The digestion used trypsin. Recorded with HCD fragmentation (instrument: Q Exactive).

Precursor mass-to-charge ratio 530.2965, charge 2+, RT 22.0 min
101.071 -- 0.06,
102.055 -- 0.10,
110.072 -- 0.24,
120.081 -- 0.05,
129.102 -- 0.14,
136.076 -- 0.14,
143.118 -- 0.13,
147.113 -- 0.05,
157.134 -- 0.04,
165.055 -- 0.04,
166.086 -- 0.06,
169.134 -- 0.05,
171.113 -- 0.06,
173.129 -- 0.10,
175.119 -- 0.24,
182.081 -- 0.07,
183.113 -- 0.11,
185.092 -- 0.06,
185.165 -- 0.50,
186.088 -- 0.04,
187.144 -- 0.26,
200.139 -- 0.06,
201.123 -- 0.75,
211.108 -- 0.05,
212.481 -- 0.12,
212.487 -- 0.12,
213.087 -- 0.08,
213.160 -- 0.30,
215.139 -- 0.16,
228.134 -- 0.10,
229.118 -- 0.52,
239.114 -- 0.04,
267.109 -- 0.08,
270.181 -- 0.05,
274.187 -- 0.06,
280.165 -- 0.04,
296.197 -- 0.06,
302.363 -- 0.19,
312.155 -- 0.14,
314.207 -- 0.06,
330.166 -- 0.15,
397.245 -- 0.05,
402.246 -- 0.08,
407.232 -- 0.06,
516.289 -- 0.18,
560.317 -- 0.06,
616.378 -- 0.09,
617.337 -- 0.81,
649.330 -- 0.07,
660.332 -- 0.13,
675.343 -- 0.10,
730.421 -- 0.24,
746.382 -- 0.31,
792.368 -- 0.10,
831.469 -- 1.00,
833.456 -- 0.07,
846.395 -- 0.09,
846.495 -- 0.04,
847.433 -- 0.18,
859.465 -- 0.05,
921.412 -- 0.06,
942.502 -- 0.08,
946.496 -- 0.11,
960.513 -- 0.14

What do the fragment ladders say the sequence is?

The precursor at m/z 530.2965, charge 2+, has a neutral mass of 1058.578 Da.

y series, C-terminal residue first, counted from water plus a proton (19.018):
y1 175.119: +156.101 = R
y2 274.187: +99.068 = V
y3 402.246: +128.059 = Q
y4 516.289: +114.043 = N
y5 617.337: +101.048 = T
y6 730.421: +113.084 = L/I
y7 831.469: +101.048 = T
y8 960.513: +129.044 = E
End of the y ladder to MH+: 99.07 = V

From the N-terminus, the b series, with one proton (1.007) as its origin:
b2 229.118: +228.111 = possibly D + L/I, or E + V, or M + P (order not shown)
b3 330.166: +101.048 = T

The peptide VETITNQVR is the match, with a theoretical mass of 1058.572 Da. These steps cannot tell L from I.

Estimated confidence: almost certain
Assignments:
175.119,y1+
274.187,y2+
402.246,y3+
516.289,y4+
617.337,y5+
730.421,y6+
831.469,y7+
960.513,y8+
229.118,b2+
330.166,b3+
407.232,y7-H2O++
942.502,y8-H2O+
211.108,b2-H2O+
312.155,b3-H2O+
201.123,a2+
187.144,int. TI-CO
200.139,int. QV-CO
215.139,int. TI
228.134,int. QV
101.071,imm. Q
102.055,imm. E